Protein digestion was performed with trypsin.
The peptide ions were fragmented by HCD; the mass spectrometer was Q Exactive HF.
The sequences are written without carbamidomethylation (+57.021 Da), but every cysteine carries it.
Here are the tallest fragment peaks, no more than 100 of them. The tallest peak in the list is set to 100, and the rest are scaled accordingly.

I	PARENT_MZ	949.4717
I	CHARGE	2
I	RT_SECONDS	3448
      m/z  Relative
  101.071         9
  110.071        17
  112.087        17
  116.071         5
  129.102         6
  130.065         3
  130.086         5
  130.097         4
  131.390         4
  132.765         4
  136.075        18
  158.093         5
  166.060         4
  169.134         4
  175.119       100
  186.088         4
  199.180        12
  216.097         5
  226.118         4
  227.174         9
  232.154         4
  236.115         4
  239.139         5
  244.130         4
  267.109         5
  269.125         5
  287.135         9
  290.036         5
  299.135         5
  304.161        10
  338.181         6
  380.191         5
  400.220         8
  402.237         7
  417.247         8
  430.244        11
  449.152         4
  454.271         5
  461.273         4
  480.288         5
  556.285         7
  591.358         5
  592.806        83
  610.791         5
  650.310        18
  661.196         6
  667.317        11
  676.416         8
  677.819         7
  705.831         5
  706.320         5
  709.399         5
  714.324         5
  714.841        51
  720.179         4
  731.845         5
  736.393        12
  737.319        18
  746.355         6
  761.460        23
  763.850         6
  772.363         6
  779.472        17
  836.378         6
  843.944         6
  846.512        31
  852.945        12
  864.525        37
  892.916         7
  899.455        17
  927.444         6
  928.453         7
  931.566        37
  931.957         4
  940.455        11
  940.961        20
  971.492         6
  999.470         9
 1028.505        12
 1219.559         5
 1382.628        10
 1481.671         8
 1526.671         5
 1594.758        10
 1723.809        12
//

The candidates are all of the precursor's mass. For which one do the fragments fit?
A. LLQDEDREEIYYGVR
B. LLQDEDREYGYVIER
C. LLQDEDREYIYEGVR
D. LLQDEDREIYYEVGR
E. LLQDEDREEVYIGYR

B (LLQDEDREYGYVIER).

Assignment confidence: 0.99
Matched peaks: 101.071 [Imm-Q] | 112.087 [Imm-R-NH3] | 136.075 [Imm-Y] | 158.093 [y_1-NH3] | 175.119 [y_1] | 199.180 [a_2] | 227.174 [b_2] | 287.135 [y_2-NH3] | 304.161 [y_2] | 400.220 [y_3-NH3] | 417.247 [y_3] | 592.806 [y_9²⁺] | 650.310 [y_10²⁺] | 705.831 [y_11-H2O²⁺] | 706.320 [y_11-NH3²⁺] | 714.324 [b_6] | 714.841 [y_11²⁺] | 736.393 [y_6] | 763.850 [y_12-NH3²⁺] | 772.363 [y_12²⁺] | 836.378 [y_13²⁺] | 892.916 [y_14²⁺] | 899.455 [y_7] | 940.455 [p-H2O²⁺] | 940.961 [p-NH3²⁺] | 999.470 [b_8] | 1028.505 [y_8] | 1219.559 [b_10] | 1382.628 [b_11] | 1481.671 [b_12] | 1526.671 [y_12-NH3] | 1594.758 [b_13] | 1723.809 [b_14]